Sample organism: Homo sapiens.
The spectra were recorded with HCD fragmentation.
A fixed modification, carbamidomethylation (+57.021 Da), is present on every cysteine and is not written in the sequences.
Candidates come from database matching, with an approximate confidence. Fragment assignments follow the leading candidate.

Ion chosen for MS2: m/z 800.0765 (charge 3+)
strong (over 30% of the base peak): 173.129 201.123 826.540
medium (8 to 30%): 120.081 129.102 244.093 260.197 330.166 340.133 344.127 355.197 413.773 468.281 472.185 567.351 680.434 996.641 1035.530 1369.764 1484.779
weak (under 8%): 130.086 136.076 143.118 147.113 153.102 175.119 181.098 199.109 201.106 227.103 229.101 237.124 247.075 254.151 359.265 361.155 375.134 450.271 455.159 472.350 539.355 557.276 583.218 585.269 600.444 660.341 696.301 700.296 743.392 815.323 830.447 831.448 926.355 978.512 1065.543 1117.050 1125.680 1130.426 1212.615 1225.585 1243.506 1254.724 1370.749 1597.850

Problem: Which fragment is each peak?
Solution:
147.113 y1
260.197 y2
359.265 y3
472.350 y4
600.444 y5
826.540 y7
413.773 y7++
996.641 y9
1125.680 y10
1254.724 y11
1369.764 y12
1484.779 y13
201.123 b2
330.166 b3
129.102 y1-H2O
130.086 y1-NH3
173.129 a2
199.109 int. EP-CO
201.106 int. PM-CO
227.103 int. EP
229.101 int. PM
244.093 int. DQ
247.075 int. MD
344.127 int. PMD
355.197 int. PEK
375.134 int. MDQ
468.281 int. LPEK
472.185 int. PMDQ
567.351 int. PEKLV
585.269 int. PMDQL
680.434 int. PEKLVI
700.296 int. PMDQLD

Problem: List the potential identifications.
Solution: TVEPMDQLDDEEGLPEKLVIK
ID confidence: very strong, 99%
Also possible: none in contention

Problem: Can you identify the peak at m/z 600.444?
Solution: Peak at m/z 600.444, assigned y5: the last 5 residues (KLVIK), charge 1+.

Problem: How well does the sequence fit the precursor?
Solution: Taking 800.0734 as the calculated m/z, the error equals +3.8 ppm.

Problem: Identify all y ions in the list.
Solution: y1, y2, y3, y4, y5, y7, y9, y10, y11, y12 and y13.